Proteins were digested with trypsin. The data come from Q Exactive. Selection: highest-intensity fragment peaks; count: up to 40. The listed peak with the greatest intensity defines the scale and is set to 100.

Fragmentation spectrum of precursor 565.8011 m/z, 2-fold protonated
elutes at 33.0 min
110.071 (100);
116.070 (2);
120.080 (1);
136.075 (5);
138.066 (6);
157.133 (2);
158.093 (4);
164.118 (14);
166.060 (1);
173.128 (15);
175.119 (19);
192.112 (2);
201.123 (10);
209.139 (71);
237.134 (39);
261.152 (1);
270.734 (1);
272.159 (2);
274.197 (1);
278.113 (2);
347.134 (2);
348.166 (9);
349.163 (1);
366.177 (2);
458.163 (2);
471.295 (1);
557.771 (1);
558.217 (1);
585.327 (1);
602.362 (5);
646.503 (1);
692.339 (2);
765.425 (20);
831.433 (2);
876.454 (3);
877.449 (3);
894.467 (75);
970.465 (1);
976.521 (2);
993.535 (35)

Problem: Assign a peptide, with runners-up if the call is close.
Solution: HVEYNSLIR, near certain

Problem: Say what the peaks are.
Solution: 110.07 Imm-H, 136.08 Imm-Y, 158.09 y1-NH3, 173.13 int. SL-CO, 175.12 y1, 201.12 int. SL, 209.14 a2, 237.13 b2, 278.11 int. YN, 348.17 b3-H2O, 366.18 b3, 471.30 y4-NH3, 602.36 y5, 765.43 y6, 876.45 y7-H2O, 894.47 y7, 993.54 y8

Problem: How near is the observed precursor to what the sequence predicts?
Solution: Theory gives m/z 565.8013; the error is then -0.3 ppm.

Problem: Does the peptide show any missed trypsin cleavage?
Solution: No.